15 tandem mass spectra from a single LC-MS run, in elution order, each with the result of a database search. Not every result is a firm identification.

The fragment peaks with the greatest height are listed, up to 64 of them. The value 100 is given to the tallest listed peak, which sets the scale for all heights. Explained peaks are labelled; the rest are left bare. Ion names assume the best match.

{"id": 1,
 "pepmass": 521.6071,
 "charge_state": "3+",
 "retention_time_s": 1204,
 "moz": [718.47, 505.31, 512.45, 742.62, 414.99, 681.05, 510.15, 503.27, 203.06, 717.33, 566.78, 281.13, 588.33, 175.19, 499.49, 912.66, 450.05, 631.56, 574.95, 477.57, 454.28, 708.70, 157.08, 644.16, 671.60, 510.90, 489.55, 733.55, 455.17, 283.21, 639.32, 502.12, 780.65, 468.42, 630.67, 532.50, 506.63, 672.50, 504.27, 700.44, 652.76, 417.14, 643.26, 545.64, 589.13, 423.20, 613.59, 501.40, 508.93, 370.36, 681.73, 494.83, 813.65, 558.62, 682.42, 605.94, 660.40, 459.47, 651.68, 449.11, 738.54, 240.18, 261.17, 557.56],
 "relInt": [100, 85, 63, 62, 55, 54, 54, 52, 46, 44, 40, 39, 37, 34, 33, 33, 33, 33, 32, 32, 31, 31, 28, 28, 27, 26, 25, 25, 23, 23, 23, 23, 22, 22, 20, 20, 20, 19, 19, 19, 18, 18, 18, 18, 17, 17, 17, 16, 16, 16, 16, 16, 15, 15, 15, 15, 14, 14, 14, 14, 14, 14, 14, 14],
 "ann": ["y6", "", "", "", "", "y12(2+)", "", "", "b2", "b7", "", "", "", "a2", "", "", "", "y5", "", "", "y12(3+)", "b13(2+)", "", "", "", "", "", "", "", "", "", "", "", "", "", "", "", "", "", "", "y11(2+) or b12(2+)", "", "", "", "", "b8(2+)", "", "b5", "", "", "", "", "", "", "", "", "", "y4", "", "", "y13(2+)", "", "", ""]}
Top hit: SDGKISEQSD(cam)AKLK
Confidence in the match: low
Other contenders: SDGKISEQSDAK(cam)LK (very low)

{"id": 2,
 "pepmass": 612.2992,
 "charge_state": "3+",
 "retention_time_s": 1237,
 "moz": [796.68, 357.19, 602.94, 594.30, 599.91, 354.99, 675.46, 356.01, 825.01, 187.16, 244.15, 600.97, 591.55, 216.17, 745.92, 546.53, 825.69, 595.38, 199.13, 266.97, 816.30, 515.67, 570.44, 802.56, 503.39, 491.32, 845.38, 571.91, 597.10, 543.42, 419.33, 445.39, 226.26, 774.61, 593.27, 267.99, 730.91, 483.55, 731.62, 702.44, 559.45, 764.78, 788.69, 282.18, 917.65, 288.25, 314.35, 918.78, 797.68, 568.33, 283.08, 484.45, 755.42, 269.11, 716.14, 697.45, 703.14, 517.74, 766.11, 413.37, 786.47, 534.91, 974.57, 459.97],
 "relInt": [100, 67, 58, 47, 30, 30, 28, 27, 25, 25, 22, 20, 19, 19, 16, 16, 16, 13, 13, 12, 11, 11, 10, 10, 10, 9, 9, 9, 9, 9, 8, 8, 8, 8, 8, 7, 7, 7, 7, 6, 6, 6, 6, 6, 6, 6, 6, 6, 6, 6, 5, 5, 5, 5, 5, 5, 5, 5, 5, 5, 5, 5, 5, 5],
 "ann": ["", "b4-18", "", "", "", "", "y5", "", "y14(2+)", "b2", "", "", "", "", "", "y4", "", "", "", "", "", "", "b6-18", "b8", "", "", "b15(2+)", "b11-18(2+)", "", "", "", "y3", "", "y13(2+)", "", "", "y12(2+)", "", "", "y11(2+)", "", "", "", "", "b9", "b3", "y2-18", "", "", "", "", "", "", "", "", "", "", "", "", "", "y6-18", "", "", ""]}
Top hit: GETSGRVDDNEETIK(cam)K
Confidence in the match: low
Other contenders: GETSGRVDDNEETIKK(cam) (very low)

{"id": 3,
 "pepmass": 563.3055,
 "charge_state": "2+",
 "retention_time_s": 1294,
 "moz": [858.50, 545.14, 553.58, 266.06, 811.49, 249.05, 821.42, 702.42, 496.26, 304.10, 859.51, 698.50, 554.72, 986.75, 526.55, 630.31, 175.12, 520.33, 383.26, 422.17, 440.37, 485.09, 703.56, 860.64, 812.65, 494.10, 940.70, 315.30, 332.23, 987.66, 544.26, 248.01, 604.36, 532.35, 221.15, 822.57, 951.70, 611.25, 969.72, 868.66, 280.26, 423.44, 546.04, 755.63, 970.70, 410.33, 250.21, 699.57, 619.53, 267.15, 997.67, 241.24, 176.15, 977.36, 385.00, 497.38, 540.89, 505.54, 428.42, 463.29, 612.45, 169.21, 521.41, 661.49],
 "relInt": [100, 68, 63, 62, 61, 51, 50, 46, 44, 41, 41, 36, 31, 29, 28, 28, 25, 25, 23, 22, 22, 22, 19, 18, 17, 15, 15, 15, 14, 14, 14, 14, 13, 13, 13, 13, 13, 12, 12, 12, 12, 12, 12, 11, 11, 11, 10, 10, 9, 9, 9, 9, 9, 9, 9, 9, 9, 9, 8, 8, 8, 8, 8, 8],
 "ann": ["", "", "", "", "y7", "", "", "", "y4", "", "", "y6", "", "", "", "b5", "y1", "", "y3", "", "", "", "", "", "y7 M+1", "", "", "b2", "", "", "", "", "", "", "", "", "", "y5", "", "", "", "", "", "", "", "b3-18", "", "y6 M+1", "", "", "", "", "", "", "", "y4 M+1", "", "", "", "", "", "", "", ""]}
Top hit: K(cam)ELSDIAHR
Confidence in the match: low
Other contenders: (cam)-KELSDIAHR (very low); KE(cam)LSDIAHR (very low)

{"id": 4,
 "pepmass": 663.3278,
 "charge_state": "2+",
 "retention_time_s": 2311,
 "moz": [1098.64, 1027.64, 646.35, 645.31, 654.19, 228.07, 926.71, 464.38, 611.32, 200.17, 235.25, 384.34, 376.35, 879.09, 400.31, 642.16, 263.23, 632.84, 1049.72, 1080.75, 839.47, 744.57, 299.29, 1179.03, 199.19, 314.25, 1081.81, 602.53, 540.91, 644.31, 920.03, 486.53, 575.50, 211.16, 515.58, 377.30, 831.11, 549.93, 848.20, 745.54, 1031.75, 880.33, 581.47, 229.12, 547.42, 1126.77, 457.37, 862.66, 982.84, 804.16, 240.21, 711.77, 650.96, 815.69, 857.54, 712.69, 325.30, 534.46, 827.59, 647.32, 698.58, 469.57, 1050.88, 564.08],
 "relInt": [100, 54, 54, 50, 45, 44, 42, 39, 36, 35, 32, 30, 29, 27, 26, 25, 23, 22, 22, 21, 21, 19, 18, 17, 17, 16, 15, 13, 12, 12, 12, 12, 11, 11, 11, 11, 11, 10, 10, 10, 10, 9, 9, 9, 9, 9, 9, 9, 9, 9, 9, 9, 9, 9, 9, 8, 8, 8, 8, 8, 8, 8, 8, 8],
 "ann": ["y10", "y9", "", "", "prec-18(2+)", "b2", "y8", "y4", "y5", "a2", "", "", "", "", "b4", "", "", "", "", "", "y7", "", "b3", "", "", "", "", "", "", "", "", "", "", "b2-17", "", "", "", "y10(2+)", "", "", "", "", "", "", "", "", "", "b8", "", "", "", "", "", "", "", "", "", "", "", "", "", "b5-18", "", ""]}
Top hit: NIATSGK(carb)FSSDR
Confidence in the match: high
Chemical formula: C54H88N18O21; Monoisotopic mass: 1324.6371 Da; Precursor mass error: +2.9 ppm; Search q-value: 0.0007; Order not shown by the fragments: N1-I2, G6-K7, S9-R12

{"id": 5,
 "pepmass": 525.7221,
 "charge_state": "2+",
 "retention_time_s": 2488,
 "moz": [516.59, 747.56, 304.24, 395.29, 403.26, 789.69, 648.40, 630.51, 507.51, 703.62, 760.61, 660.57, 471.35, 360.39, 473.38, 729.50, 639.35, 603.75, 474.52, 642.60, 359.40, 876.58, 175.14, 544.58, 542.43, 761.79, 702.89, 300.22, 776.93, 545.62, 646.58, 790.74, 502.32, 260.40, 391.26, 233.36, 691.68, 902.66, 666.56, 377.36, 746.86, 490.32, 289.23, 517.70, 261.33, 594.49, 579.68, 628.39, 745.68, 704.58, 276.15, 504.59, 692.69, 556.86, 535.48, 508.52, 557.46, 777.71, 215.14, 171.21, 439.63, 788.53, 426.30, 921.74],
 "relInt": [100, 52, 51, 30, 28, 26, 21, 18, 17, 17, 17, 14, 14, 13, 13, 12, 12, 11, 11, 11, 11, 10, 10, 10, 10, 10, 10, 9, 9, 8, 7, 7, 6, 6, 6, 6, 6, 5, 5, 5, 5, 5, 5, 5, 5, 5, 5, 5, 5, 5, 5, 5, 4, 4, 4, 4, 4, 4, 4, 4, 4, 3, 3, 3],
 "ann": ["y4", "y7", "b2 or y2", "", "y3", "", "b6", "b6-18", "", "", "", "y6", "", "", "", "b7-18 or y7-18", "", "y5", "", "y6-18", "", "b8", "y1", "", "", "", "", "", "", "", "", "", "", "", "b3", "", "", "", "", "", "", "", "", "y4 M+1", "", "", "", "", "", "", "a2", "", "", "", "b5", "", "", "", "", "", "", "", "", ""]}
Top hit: C(pyrocam)C(cam)SGSLVER
Confidence in the match: moderate

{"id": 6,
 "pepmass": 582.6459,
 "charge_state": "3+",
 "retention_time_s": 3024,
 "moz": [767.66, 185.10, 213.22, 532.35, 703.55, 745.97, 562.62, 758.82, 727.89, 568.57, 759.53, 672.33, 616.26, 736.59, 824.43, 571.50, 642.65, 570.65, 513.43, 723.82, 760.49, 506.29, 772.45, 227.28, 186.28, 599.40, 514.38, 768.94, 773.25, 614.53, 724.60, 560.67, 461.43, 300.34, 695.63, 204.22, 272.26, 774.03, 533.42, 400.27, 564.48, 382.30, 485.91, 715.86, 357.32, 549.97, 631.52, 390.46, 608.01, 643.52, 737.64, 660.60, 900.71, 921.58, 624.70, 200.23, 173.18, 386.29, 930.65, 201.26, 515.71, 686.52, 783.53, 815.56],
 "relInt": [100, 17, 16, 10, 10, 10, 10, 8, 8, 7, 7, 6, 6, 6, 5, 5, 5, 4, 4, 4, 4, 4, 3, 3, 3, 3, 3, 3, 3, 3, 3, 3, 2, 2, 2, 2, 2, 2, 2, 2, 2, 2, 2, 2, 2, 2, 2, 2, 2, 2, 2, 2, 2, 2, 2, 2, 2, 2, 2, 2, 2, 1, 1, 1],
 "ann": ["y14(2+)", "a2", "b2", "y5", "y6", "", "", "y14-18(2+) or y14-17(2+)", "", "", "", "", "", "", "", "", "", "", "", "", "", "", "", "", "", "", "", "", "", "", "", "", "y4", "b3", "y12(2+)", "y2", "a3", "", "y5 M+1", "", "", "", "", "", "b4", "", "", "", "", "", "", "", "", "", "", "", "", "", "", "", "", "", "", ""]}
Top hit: VLSGEDKSNIK(carb)AAWGK
Confidence in the match: low
Other contenders: VLSGEDK(carb)SNIKAAWGK (low)

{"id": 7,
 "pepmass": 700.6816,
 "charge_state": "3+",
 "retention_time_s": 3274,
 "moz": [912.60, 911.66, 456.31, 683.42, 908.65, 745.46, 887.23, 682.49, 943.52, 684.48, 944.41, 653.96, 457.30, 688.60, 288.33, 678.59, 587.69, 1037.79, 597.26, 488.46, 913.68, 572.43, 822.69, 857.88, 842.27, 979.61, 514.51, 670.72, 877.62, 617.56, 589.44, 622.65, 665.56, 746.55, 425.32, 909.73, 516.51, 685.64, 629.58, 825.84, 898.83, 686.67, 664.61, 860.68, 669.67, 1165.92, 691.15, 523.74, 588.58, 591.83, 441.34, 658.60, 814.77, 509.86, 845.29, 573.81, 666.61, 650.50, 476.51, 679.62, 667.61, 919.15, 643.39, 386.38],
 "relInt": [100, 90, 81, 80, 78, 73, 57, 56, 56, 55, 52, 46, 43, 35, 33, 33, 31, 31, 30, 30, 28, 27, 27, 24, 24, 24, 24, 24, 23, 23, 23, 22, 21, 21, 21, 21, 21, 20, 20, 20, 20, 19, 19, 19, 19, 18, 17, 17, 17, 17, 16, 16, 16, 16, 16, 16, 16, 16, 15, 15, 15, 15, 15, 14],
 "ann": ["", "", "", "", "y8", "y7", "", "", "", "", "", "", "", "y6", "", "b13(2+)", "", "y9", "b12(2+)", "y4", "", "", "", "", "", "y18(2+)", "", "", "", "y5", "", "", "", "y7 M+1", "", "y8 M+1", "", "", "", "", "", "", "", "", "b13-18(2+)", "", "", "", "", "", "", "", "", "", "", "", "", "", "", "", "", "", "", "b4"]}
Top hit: AAWGK(cam)IGGHGAEYGAEALER
Confidence in the match: very low
Other contenders: (cam)-AAWGKIGGHGAEYGAEALER (very low); AAWGKIGGH(cam)GAEYGAEALER (very low); AAWGKIGGHGAE(cam)YGAEALER (very low)

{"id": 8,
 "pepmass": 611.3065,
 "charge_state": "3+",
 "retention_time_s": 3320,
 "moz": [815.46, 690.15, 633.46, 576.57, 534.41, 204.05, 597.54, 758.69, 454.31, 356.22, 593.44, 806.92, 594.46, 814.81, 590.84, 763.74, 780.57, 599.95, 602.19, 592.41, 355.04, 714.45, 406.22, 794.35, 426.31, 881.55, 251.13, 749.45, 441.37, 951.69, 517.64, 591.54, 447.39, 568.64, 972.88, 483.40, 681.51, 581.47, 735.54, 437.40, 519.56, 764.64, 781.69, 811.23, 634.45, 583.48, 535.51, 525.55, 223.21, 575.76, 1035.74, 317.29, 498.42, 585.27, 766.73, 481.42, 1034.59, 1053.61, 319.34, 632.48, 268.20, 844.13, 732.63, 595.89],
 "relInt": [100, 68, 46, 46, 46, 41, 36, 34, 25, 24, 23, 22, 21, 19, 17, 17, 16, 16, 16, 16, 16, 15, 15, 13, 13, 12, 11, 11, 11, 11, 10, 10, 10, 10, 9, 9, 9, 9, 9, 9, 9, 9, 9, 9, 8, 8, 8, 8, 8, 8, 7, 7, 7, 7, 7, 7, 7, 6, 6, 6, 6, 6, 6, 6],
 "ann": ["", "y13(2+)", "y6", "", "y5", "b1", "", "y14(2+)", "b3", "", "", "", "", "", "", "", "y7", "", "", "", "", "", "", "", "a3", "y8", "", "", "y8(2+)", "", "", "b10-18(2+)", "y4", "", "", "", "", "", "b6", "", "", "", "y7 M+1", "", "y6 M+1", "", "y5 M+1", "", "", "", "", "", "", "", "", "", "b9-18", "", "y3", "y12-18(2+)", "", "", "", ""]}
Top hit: (carb)-C(cam)LHPLASETFVSKDGK
Confidence in the match: moderate

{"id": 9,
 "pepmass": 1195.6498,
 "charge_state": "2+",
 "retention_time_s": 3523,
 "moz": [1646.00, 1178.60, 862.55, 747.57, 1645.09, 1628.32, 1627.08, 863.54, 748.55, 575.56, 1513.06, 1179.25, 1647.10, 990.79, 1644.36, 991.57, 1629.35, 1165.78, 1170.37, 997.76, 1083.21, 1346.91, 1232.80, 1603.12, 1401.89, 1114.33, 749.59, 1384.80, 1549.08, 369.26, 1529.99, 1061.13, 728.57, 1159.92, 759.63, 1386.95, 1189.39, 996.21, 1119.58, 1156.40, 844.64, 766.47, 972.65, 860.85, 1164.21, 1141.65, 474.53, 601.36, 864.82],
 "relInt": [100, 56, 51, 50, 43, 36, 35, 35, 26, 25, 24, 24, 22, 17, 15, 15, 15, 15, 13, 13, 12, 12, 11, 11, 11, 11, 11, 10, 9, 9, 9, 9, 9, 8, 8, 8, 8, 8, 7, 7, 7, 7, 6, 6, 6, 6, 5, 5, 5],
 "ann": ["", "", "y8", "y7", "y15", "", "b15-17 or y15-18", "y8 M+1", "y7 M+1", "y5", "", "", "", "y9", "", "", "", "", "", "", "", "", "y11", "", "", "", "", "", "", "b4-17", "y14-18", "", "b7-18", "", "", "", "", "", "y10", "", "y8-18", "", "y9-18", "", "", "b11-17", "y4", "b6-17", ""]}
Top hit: QVASMTKPTTIIEKN(deam)GDTITIK
Confidence in the match: moderate

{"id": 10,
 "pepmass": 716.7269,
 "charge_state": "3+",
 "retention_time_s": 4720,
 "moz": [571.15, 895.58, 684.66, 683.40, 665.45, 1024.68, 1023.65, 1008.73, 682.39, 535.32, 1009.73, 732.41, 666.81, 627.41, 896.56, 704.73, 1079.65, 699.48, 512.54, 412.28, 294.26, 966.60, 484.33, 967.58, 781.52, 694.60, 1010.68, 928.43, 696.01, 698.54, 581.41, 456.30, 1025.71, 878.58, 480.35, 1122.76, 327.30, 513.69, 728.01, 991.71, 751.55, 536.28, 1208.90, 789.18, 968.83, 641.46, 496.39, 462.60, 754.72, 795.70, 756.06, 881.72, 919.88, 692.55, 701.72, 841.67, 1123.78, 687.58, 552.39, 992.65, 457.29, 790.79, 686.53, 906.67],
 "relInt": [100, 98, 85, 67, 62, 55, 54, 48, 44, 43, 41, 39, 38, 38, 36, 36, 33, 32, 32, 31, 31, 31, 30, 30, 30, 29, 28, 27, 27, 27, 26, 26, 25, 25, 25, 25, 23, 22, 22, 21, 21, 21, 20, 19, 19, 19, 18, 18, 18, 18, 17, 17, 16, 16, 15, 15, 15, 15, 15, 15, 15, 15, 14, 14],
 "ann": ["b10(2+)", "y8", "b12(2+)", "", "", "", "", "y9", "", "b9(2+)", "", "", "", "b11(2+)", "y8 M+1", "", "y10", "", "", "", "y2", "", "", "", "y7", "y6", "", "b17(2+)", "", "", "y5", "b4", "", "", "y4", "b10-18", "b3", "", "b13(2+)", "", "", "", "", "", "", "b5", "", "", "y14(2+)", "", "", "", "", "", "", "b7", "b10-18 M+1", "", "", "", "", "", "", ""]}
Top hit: RAVEK(cam)LSVEALNSLTGEFK
Confidence in the match: low
Other contenders: (cam)-RAVEKLSVEALNSLTGEFK (very low); RAVE(cam)KLSVEALNSLTGEFK (very low)

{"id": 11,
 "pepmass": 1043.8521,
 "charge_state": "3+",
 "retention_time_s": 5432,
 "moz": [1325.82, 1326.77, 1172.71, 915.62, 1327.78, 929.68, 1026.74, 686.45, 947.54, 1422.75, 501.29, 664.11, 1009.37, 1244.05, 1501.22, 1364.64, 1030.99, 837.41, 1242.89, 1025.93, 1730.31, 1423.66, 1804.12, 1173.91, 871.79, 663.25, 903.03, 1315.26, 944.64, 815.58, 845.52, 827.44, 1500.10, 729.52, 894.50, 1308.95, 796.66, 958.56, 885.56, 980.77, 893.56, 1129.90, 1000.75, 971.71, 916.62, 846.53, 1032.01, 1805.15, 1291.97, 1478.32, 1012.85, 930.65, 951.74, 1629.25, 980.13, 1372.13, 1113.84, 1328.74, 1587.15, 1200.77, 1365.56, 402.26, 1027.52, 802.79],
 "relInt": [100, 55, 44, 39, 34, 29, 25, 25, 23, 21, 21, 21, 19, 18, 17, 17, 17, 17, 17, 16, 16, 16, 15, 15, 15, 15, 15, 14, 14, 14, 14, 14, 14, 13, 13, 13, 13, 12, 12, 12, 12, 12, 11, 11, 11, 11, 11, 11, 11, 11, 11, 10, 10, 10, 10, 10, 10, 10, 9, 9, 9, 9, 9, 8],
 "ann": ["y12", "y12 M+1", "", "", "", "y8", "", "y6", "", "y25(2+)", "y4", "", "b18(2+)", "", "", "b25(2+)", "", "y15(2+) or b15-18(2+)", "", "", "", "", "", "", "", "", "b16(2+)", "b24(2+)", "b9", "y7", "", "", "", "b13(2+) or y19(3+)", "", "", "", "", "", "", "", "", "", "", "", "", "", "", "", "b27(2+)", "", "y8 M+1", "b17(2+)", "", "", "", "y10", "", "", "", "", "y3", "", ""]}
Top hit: NGNPVAEN(deam)FRVEEFSLPDALNEGQVQVR
Confidence in the match: low
Other contenders: N(deam)GNPVAENFRVEEFSLPDALNEGQVQVR (very low); NGN(deam)PVAENFRVEEFSLPDALNEGQVQVR (very low); NGNPVAENFR(cit)VEEFSLPDALNEGQVQVR (very low)

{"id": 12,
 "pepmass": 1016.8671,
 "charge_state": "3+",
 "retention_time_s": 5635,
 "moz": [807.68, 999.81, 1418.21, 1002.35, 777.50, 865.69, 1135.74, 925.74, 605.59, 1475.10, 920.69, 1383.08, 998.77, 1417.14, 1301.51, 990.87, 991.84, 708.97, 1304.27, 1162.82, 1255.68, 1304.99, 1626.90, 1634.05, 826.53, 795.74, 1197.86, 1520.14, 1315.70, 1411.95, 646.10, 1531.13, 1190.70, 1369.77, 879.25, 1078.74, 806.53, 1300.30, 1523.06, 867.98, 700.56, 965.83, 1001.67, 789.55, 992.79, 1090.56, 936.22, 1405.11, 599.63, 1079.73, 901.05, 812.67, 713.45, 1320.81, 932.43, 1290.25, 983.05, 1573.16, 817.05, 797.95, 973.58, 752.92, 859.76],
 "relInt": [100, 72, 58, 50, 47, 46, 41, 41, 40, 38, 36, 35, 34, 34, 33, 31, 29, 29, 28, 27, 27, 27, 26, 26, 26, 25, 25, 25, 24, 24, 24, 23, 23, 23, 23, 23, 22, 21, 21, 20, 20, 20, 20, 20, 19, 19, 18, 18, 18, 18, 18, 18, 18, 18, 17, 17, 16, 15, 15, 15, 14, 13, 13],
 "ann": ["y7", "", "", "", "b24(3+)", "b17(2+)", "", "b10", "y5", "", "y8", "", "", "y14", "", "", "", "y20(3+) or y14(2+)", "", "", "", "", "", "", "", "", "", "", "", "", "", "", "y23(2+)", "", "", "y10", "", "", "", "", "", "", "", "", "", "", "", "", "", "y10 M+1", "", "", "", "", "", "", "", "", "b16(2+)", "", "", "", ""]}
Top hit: KVADALANAAGH(cam)LDDLPGALSALSDLHAHK
Confidence in the match: very low
Other contenders: KVADALANAAGHLD(cam)DLPGALSALSDLHAHK (very low); KVADALANAAGHLDD(cam)LPGALSALSDLHAHK (very low)

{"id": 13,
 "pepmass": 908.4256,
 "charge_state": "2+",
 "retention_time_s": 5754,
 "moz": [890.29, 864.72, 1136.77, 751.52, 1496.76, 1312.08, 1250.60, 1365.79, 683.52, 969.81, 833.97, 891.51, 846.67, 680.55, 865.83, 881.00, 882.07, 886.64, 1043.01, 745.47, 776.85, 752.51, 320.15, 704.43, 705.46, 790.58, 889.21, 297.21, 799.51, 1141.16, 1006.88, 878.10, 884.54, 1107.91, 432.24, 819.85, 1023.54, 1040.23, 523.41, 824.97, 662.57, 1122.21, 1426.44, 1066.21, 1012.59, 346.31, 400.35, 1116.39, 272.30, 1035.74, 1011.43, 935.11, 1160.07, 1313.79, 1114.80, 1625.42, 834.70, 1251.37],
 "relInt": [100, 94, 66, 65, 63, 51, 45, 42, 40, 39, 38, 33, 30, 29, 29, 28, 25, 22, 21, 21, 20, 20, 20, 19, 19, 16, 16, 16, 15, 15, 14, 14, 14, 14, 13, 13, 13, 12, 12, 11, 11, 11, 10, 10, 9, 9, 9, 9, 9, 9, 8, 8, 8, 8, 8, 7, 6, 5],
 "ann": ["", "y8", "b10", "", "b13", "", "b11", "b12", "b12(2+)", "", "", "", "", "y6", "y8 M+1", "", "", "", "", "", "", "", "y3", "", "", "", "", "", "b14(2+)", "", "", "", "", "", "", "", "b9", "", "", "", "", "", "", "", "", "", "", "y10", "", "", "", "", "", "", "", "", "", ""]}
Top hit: (cam)-AISEELDHALNDMTSI
Confidence in the match: low
Other contenders: AISEE(cam)LDHALNDMTSI (very low); AISE(cam)ELDHALNDMTSI (very low); AISEELDH(cam)ALNDMTSI (very low)

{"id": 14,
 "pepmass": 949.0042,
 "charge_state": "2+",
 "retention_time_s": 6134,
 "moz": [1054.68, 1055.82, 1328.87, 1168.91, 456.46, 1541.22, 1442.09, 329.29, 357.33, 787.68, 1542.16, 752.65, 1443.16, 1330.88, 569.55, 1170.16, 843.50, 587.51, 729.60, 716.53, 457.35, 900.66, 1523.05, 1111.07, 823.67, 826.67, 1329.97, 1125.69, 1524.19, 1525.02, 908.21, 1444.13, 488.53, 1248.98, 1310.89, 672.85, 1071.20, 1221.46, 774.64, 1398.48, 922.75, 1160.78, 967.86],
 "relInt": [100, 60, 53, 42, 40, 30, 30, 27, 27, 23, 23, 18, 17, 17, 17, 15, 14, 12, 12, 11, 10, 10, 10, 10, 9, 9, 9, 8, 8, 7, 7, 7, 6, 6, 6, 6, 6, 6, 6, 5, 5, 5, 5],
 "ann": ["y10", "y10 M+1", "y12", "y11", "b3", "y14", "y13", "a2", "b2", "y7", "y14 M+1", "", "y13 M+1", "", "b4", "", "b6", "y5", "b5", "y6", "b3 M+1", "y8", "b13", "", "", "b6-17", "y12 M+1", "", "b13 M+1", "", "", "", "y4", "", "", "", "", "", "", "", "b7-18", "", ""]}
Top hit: (cam)-WLVLC(cam)NPGLAEVIAER
Confidence in the match: moderate

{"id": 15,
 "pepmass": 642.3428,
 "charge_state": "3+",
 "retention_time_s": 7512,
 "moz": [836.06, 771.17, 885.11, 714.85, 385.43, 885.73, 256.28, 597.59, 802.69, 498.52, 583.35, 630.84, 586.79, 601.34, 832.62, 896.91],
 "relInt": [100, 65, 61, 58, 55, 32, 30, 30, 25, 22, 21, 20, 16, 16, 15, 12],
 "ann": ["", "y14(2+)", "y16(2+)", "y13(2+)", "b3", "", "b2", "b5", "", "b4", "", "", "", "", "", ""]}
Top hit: (carb)-IVEIVDAITTTAQSHQR
Confidence in the match: low

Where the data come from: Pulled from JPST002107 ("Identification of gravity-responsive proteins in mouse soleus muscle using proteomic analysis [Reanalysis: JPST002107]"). Species sampled: Mus musculus. Soleus muscle proteins, apparently split into soluble and insoluble fractions, tryptic digestion, LC-MS/MS data-dependent acquisition on LTQ Orbitrap Elite; Mascot search against UniProt, 1% FDR; label-free quantification in Progenesis. Protein digestion was performed with trypsin. Mass spectrometer: LTQ Orbitrap Elite. Low-resolution MS/MS; allow 0.5 m/z on fragment masses.